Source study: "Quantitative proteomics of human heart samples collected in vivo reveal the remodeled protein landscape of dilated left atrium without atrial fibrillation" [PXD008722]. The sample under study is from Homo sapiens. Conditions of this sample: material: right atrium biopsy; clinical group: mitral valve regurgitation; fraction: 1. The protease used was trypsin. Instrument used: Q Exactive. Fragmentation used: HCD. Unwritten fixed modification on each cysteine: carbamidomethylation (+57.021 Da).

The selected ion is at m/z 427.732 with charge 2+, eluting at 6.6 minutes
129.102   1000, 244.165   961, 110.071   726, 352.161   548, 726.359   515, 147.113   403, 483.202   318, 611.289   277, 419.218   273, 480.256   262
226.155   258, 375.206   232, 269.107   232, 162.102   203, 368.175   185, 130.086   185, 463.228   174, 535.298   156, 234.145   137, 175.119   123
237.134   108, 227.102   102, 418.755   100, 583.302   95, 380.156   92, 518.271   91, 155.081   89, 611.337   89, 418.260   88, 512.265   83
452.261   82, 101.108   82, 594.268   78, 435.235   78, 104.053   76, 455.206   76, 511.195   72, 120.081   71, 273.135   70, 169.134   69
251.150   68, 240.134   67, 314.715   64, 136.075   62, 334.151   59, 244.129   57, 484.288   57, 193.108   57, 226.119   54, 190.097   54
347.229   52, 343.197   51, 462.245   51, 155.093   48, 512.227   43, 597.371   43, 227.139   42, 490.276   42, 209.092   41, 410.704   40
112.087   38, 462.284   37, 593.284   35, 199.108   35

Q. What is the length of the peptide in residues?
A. Residue count: 7.

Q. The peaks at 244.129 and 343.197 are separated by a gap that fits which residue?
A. Subtraction gives 99.068, which matches the residue mass of valine (V) (99.068).

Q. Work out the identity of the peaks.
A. y1-H2O (129.102) | y2 (244.165) | imm H (110.071) | DVH internal (352.161) | y6 (726.359) | y1 (147.113) | DVHM internal (483.202) | precursor-NH3²⁺ (419.218) | b4 (480.256) | y2-H2O (226.155) | y3 (375.206) | HM internal (269.107) | VHM internal (368.175) | y1-NH3 (130.086) | b4-NH3 (463.228) | VH internal (237.134) | b2-NH3 (227.102) | y5 (611.337) | y4 (512.265) | a4 (452.261) | a1 (101.108) | b5-NH3 (594.268) | imm M (104.053) | b2 (244.129) | b2-H2O (226.119) | b3 (343.197) | b4-H2O (462.245) | y2-NH3 (227.139) | b5-H2O (593.284)

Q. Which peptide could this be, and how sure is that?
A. KDVHMPK (very strong, 99%)

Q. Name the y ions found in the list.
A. y1, y2, y3, y4, y5 and y6.

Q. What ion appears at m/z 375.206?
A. The ion at m/z 375.206 is y3, corresponding to the last 3 residues (MPK), charge 1+.